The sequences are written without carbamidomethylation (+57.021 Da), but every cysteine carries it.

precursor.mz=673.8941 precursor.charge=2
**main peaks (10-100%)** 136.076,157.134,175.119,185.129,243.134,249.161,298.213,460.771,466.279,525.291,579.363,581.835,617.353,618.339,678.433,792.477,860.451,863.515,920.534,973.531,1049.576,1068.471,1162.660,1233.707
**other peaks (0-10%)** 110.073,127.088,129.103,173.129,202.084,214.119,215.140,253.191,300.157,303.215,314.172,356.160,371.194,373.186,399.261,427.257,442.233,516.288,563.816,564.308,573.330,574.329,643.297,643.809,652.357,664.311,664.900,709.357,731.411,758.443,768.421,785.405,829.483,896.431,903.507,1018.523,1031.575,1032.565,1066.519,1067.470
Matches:
- IALEGANVIYKR [confident, 99%]
Chemical formula: C61H103N17O17; Theoretical neutral mass: 1345.7718 Da; Error: +1.4 ppm; Taxon: Homo sapiens; Neutral mass: 1345.774 Da
Peaks accounted for:
136.076  imm Y
157.134  a2
175.119  y1
185.129  b2
214.119  internal NV
215.140  internal LE-CO
243.134  internal LE
298.213  b3
300.157  internal LEG
303.215  y2
314.172  internal ALE
371.194  internal ALEG
399.261  a4
427.257  b4
460.771  y8^2+
466.279  y3
516.288  y9-H2O^2+
525.291  y9^2+
579.363  y4
581.835  y10^2+
617.353  y11^2+
678.433  y5
768.421  b8
792.477  y6
863.515  y7
903.507  y8-NH3
920.534  y8
1031.575  y9-H2O
1049.576  y9
1162.660  y10
1233.707  y11

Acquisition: In terms of species, the sample is from Homo sapiens. enzyme=trypsin. Fragmentation: HCD.